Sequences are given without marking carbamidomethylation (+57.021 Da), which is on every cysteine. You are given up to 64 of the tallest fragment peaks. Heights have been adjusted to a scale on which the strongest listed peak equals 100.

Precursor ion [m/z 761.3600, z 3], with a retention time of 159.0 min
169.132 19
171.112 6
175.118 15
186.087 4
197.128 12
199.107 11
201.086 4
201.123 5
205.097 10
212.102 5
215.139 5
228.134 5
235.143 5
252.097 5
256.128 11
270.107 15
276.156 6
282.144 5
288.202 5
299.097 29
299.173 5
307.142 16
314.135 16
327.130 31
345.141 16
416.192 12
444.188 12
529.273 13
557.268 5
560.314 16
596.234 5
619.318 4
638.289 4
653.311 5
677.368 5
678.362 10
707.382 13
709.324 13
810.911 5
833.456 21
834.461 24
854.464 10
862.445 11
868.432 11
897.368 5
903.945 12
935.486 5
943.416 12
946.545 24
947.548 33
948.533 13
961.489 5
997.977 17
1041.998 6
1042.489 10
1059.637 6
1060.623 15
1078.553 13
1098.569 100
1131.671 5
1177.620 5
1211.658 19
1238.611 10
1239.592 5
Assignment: [Acetyl]-ASSGMADSANHLPFFFGNITR
Assignment confidence: 0.99
Mods: acetylation on the N-terminus
Theoretical neutral mass: 2281.0586 Da
Precursor error: -0.2 ppm
Explained intensity: 35%
Neutral mass: 2281.058 Da
Residues whose order the peaks leave open: A1-S2, S8-H11, P13-F15, G17-T20
Peak annotations: 175.118 y1, 560.314 y5, 707.382 y6, 1098.569 y9, 1211.658 y10, 810.911 y14++, 868.432 y15++, 903.945 y16++, 997.977 y18++, 201.086 b2, 345.141 b4, 270.107 b3-H2O, 327.130 b4-H2O

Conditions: This sample is of Homo sapiens origin. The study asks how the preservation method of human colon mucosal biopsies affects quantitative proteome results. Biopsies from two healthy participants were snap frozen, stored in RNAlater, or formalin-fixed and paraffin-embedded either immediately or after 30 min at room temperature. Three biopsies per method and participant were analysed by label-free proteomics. The sample: material: colon mucosal biopsy (sigmoid colon); clinical group: healthy; treatment: snap frozen; time: 0 min before stabilization; method: label-free nanoLC-MS/MS, Q Exactive Plus, positive HCD. The enzyme used for digestion was trypsin. Precursor fragmentation: HCD.